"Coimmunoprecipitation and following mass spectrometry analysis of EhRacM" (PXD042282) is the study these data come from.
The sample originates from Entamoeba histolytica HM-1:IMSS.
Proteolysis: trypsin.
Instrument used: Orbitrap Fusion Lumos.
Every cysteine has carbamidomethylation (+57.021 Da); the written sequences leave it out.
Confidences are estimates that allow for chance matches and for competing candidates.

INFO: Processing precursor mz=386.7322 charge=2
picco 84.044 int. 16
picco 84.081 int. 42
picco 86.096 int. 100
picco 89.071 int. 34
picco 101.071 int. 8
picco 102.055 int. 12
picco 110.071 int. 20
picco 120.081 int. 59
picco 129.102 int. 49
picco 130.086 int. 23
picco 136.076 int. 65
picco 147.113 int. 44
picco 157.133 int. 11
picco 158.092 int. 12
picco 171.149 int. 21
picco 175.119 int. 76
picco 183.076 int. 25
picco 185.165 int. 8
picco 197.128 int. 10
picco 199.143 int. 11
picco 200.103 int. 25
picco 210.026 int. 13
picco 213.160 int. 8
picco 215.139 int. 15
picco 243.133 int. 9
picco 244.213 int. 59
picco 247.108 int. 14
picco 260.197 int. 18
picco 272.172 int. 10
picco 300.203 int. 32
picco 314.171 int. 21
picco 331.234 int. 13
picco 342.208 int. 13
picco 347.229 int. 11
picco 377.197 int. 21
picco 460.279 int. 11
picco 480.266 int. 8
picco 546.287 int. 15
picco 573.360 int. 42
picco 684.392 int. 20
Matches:
  AQIEALK (confident)
Mods: none
Chemical formula: C34H61N9O11
Theoretical neutral mass: 771.4491 Da
Precursor error: +1.0 ppm
Intensity explained: 47%
Neutral mass: 771.450 Da
Stretches of unproven order: A1-Q2
Explained peaks:
ion	m/z
Imm-E-H2O	84.044
Imm-K-NH3	84.081
Imm-L/I	86.096
Imm-Q	101.071
Imm-E	102.055
y1-H2O	129.102
y1-NH3	130.086
y1	147.113
b2-NH3	183.076
b2	200.103
y2	260.197
internal IEA	314.171
y3	331.234
y6-H2O^2	342.208
y4	460.279
y5	573.360
y6-NH3	684.392